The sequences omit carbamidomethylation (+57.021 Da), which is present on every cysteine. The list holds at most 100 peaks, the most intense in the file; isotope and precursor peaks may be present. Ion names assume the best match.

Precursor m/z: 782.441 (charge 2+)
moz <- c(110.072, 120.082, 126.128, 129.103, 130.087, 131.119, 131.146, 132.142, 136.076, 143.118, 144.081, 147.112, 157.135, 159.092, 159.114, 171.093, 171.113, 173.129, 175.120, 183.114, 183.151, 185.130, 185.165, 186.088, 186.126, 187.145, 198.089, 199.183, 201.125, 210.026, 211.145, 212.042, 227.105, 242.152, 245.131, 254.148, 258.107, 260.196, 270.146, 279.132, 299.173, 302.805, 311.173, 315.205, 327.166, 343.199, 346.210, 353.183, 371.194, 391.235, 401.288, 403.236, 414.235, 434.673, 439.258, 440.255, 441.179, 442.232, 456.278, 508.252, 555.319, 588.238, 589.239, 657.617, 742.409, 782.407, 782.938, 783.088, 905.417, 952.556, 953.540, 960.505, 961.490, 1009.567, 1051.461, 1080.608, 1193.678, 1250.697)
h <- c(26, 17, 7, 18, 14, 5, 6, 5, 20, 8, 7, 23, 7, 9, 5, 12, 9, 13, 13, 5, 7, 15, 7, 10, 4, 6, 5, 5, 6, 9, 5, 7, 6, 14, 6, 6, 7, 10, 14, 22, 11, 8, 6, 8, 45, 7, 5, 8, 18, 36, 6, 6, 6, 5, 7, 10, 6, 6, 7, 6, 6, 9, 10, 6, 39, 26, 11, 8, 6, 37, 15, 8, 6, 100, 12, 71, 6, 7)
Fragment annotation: 175.120 y1 | 401.288 y3 | 742.409 y6 | 952.556 y8 | 1009.567 y9 | 1080.608 y10 | 1193.678 y11 | 1250.697 y12 | 185.130 b2 | 371.194 b4 | 555.319 b6 | 353.183 b4-H2O | 157.135 a2 | 343.199 a4 | 242.152 internal GLA | 258.107 internal AEG | 299.173 internal GLAG
Sequence: LAEGLAGPIPEDLLR, probability 0.99
Modified residues: none
Theoretical neutral mass: 1562.8668 Da
Share of listed intensity explained: 37%
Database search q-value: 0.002
Observed mass: 1562.867 Da
Residues the ladder does not order: L1-A2, P8-I9, P10-D12

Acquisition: Proteins were proteolysed with trypsin. Fragment peaks have been charge-reduced to 1+ wherever their charge could be determined.